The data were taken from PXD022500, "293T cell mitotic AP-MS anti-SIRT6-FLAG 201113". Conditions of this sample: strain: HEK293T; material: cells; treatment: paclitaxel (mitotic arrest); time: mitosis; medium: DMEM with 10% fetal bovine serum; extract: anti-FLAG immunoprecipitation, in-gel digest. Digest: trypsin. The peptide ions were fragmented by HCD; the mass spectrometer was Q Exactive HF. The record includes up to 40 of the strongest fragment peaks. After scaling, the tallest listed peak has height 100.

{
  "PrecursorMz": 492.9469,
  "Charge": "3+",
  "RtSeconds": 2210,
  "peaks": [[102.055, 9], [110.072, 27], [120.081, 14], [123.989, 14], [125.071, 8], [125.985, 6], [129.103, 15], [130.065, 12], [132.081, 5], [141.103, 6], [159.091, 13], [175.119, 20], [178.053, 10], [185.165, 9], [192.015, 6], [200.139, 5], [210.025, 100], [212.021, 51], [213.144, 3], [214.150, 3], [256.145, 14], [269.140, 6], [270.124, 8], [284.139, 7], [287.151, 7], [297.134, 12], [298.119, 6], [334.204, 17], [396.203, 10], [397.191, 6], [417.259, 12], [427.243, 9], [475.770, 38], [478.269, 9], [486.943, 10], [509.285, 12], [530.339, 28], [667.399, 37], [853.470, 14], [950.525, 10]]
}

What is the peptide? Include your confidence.
QWVIPWHLNKR
Estimated probability: 99%
Lower-ranked matches: -

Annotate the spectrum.
110.072 = imm(H), 159.091 = imm(W), 175.119 = y1, 256.145 = PW-CO internal, 284.139 = PW internal, 287.151 = a2, 297.134 = b2-H2O, 298.119 = b2-NH3, 334.204 = y5^2+, 396.203 = b3-H2O, 397.191 = b3-NH3, 417.259 = y3, 427.243 = y6^2+, 475.770 = y7^2+, 486.943 = precursor-H2O^3+, 509.285 = b4-H2O, 530.339 = y4, 667.399 = y5, 853.470 = y6, 950.525 = y7